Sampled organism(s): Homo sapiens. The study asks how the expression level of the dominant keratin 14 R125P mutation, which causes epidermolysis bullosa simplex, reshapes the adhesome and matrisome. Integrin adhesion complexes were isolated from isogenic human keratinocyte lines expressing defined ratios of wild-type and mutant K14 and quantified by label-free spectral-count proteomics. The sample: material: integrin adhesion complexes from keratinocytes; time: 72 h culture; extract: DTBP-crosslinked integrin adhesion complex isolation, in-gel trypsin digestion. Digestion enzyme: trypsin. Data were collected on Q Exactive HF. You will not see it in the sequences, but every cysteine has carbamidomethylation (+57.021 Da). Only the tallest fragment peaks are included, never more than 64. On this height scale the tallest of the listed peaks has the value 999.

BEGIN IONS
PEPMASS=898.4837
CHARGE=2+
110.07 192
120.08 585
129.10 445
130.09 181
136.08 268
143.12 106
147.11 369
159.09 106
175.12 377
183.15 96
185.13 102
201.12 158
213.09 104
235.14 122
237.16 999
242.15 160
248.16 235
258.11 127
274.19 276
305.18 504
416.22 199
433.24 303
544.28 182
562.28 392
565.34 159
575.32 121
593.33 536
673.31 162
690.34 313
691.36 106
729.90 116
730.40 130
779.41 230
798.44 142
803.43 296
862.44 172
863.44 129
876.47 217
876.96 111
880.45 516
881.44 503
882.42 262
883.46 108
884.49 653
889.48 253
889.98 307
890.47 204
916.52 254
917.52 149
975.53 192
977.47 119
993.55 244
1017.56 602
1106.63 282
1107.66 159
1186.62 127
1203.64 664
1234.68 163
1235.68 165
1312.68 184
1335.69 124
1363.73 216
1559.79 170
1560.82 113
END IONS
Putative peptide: VLETKWTLLQEQGTK, carrying a sodium ion in place of a proton (+21.982 Da) at an undetermined site (confidence 0.90)
Source protein: Keratin, type II cytoskeletal 6A (KRT6A, P02538)
Fragment matches: 129.10 = y1-H2O, 130.09 = y1-NH3, 147.11 = y1, 159.09 = imm(W), 242.15 = internal LQ, 248.16 = y2, 258.11 = internal QE, 305.18 = y3, 416.22 = y4-NH3, 433.24 = y4, 544.28 = y5-H2O, 562.28 = y5, 565.34 = a5, 575.32 = b5-H2O, 593.33 = b5, 673.31 = y6-NH3, 690.34 = y6, 779.41 = b6, 803.43 = y7, 862.44 = b7-H2O, 863.44 = b7-NH3, 880.45 = b7, 889.48 = precursor-H2O 2+, 889.98 = precursor-NH3 2+, 916.52 = y8, 975.53 = b8-H2O, 993.55 = b8, 1017.56 = y9, 1106.63 = b9, 1186.62 = y10-NH3, 1203.64 = y10, 1234.68 = b10, 1235.68 = b10 isotope, 1363.73 = b11